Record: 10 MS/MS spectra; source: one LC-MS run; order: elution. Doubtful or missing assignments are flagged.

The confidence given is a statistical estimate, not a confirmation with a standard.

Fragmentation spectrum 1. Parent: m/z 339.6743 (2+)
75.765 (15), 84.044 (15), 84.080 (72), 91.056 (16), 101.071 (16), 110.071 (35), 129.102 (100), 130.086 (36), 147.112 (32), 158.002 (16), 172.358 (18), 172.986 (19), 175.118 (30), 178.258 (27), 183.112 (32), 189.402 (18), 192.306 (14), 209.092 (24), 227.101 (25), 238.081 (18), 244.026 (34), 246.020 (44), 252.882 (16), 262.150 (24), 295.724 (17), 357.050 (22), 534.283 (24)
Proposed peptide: unknown

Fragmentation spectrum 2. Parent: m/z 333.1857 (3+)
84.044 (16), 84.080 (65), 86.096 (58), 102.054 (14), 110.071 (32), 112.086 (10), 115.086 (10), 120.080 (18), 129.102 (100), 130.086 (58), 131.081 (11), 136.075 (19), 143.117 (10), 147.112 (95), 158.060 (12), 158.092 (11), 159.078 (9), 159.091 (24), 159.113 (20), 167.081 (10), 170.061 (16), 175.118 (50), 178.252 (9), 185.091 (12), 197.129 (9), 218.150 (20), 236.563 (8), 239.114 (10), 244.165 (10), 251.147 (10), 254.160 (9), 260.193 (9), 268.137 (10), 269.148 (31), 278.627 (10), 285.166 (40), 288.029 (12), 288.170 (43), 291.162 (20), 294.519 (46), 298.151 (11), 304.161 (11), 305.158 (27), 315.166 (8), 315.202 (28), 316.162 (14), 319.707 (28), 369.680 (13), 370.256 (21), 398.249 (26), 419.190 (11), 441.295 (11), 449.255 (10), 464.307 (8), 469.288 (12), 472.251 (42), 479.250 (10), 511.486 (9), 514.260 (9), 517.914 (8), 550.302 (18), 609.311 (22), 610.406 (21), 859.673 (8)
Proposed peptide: TRVDHELK (moderate, 65%)
Peak annotations: 129.102: y1-H2O, 147.112: y1, 84.080: immonium K-NH3, 86.096: immonium L/I, 130.086: y1-NH3, 472.251: b4, 110.071: immonium H, 305.158: b5++, 609.311: b5, 84.044: immonium E-H2O, 102.054: immonium E, 369.680: b6++, 112.086: immonium R-NH3, 260.193: y2

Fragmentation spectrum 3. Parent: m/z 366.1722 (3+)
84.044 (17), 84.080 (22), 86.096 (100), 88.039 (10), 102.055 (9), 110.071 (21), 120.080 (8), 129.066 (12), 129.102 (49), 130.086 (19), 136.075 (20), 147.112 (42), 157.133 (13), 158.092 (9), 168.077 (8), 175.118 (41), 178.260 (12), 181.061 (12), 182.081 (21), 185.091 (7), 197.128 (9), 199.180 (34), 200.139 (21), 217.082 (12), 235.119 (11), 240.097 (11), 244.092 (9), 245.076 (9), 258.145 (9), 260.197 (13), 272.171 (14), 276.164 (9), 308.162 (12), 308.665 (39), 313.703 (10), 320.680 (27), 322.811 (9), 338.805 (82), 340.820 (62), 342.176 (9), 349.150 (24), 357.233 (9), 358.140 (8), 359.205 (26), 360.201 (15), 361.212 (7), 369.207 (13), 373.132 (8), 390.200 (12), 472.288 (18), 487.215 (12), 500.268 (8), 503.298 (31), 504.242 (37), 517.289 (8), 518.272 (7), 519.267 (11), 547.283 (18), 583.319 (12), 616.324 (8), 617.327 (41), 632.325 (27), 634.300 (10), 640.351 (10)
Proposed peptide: DEDPHSQIR (moderate, 80%)
Peak annotations: 86.096: immonium L/I, 175.118: y1, 503.298: y4, 320.680: y5++, 110.071: immonium H, 84.044: immonium E-H2O, 360.201: y6-H2O++, 369.207: y6++, 217.082: a2, 640.351: y5, 88.039: a1, 245.076: b2, 102.055: immonium E, 158.092: y1-NH3

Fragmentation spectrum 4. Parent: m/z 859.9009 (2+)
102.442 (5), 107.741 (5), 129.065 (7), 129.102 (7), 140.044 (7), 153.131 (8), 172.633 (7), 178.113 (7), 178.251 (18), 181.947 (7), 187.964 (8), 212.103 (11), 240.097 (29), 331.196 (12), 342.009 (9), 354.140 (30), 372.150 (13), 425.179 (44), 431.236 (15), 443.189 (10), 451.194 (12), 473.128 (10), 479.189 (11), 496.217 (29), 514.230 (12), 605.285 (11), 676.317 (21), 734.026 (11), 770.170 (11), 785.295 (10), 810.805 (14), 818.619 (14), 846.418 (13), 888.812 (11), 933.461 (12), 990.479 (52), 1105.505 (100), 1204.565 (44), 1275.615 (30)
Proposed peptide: unassigned

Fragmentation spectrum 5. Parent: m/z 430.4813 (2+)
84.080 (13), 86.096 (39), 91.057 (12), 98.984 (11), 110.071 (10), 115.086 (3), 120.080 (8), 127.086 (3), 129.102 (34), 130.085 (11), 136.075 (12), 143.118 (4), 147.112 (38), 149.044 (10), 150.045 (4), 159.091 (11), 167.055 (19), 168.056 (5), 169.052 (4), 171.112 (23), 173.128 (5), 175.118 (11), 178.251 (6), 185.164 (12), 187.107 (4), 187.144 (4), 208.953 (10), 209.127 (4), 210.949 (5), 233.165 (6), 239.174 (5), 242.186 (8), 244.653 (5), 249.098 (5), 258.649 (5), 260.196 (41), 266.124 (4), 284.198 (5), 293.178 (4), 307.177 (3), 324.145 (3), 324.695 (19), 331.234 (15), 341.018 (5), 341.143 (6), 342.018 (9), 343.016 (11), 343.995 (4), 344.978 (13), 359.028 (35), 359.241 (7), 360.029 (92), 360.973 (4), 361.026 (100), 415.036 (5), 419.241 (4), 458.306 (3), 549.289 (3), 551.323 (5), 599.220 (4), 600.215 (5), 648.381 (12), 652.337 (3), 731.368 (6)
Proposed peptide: no reliable match

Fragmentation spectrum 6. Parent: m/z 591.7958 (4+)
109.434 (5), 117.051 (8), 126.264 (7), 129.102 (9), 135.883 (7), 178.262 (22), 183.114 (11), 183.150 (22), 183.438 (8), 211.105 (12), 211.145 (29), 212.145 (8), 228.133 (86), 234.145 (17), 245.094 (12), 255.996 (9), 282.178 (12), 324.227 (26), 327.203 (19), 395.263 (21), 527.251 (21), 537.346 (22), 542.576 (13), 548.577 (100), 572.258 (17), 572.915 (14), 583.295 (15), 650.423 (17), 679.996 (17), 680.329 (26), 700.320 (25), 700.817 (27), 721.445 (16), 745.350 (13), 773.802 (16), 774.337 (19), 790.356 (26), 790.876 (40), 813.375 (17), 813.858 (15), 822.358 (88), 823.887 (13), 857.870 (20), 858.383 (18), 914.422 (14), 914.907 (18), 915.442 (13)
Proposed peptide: LNVPLLAPM[Oxidation]SQSNTHESSHASK (high, 90%)
Intensity explained: 64%
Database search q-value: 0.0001
Peak annotations: 548.577: y15+++, 822.358: y15++, 228.133: b2, 211.145: internal PL, 700.817: y13++ M+1, 680.329: y19+++ M+1, 324.227: internal PLL, 790.356: y15-CH4SO++, 700.320: y13++, 537.346: b5, 183.150: internal PL-CO, 857.870: y16++, 327.203: b3, 234.145: y2, 650.423: b6, 572.258: y16+++, 679.996: y19+++, 813.858: y15-NH3++, 914.422: y17++, 745.350: y7, 211.105: b2-NH3, 129.102: y1-H2O

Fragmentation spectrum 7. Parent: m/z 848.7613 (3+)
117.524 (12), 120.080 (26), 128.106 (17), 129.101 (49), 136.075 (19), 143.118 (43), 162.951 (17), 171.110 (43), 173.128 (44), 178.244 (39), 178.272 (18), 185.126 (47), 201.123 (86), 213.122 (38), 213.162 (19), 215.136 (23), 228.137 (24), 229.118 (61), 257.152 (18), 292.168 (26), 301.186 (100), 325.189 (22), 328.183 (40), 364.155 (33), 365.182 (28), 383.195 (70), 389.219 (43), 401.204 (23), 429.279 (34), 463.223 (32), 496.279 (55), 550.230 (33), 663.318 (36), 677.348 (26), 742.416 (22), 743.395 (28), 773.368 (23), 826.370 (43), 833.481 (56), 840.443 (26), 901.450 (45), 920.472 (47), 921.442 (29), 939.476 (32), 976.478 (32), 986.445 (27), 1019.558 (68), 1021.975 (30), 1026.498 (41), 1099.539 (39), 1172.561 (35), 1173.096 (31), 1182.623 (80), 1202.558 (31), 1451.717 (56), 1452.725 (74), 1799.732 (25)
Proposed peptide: VTFDIEPYKPINTSLYLC[+71.0371]DNK (high, 90%)
Peak annotations: 201.123: b2, 1452.725: y12 M+1, 1451.717: y12, 129.101: y1-H2O, 920.472: y15++, 173.128: a2, 826.370: y6, 389.219: internal PYK, 1026.498: y8, 663.318: y5, 1172.561: y19++, 550.230: y4, 463.223: b4, 939.476: y7, 976.478: y16-NH3++, 921.442: y7-H2O, 120.080: immonium F, 325.189: internal PIN, 136.075: immonium Y

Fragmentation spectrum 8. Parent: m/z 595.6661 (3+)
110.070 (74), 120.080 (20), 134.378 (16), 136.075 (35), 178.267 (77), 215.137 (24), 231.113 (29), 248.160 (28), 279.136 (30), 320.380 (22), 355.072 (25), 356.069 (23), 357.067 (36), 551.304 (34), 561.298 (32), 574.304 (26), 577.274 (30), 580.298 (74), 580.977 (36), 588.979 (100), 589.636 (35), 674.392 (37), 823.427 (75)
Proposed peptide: unknown

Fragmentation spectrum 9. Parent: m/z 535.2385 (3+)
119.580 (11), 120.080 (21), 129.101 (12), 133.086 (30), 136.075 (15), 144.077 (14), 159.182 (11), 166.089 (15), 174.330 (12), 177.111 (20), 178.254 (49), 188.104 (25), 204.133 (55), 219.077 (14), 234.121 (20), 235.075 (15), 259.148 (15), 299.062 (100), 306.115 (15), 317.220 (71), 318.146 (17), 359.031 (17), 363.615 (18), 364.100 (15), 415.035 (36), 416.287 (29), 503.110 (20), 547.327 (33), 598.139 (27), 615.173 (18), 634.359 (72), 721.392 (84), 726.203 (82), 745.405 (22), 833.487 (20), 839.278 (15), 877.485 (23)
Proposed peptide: none found

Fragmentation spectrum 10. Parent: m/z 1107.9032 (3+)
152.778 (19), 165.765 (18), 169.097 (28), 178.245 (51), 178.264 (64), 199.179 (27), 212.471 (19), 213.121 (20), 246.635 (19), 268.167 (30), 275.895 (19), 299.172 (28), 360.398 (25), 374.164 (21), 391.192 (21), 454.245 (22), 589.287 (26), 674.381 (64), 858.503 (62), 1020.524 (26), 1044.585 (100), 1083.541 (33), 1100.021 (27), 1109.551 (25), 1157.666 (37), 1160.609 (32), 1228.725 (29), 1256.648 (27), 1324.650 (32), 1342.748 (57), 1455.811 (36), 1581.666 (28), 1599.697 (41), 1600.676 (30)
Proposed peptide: LIGTEIMHNDDSDGTPAVINAIWALGLISER (high, 90%)
Intensity explained: 54%
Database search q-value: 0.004
Peak annotations: 1044.585: y9, 674.381: y6, 858.503: y8, 1342.748: y12, 1599.697: b15, 1157.666: y10, 1455.811: y13, 1324.650: b25++, 268.167: internal PAV, 169.097: internal PA, 299.172: internal INA, 1581.666: b15-H2O, 199.179: a2, 374.164: y3-NH3, 391.192: y3

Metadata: Sample conditions: organism: Saccharomyces cerevisiae. The protein sample was treated with trypsin for digestion. Fragmentation by HCD.